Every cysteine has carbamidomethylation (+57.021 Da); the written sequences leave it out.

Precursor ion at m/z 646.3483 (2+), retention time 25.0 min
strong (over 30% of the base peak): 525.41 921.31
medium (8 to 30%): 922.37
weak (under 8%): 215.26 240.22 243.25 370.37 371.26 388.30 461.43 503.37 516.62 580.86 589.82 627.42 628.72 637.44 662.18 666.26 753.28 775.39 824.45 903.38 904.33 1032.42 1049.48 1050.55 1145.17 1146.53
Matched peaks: 921.31: y8; 525.41: y9++; 922.37: y8 iso1; 903.38: y8-H2O; 1049.48: y9; 637.44: prec-H2O++; 753.28: y6; 388.30: y3; 589.82: y10++; 824.45: y7; 1050.55: y9 iso1
First choice: LEKPASYDQIK - 0.99
Modifications: none | Molecular formula: C58H94N14O19 | Theoretical neutral mass: 1290.6820 Da | Matched intensity: 82% | Bonds covered: 6 of 10 | Observed mass: 1290.682 Da | Stretches of unproven order: S6-D8, Q9-K11

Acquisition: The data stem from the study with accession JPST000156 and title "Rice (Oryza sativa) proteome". Sample source (organism): Oryza sativa. Sample conditions: material: undifferentiated cultured cells; extract: tryptic digest; fraction: SCX flow-through. Proteins were proteolysed with trypsin. Peptides were fragmented with CID and the spectra were recorded on LTQ Orbitrap. The fragment scans are low resolution (about ±0.5 m/z).